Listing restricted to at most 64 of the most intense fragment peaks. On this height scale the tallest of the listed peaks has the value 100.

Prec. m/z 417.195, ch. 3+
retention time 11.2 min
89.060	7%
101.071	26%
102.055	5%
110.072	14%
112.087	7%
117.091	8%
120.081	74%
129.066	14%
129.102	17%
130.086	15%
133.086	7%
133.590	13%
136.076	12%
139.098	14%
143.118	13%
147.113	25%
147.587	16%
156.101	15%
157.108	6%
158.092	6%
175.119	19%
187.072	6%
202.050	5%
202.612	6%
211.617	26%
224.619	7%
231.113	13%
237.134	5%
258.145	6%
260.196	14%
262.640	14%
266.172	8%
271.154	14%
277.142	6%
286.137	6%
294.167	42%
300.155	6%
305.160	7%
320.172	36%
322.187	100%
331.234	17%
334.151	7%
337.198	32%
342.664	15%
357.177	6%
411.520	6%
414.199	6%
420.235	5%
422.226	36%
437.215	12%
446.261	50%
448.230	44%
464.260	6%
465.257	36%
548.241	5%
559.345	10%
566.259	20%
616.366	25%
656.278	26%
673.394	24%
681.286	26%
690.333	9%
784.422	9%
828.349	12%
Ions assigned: 175.119: y1 +R; 322.187: y2 +F; 437.215: y3 +D; 566.259: y4 +E; 681.286: y5 +D; 828.349: y6 +F; 294.167: b2 +RH; 147.587: b2++; 422.226: b3 +Q; 211.617: b3++; 342.664: b5++ +FD; 157.108: y1-H2O; 158.092: y1-NH3; 305.160: y2-NH3; 548.241: y4-H2O; 277.142: b2-NH3; 202.612: b3-H2O++; 334.151: b5-NH3++; 266.172: a2; 411.520: parent-NH3+++; 101.071: immonium Q; 102.055: immonium E; 110.072: immonium H; 112.087: immonium R-NH3; 120.081: immonium F
Proposed sequence: RHQFDEDFR
Chance of being right: 0.99
Formula: C54H76N18O17; Intensity explained: 46%; Cleavages seen: 7 of 8; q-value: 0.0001; Measured neutral mass: 1248.563 Da
Looks chimeric with: RYQQGGIDALK, charge 3, m/z 416.89; its peaks: 147.113: y1; 260.196: y2; 320.172: b2; 331.234: y3; 446.261: y4; 448.230: b3; 559.345: y5; 616.366: y6; 690.333: b6

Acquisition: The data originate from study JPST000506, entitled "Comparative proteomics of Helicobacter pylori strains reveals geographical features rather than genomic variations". Proteolysis was carried out with trypsin.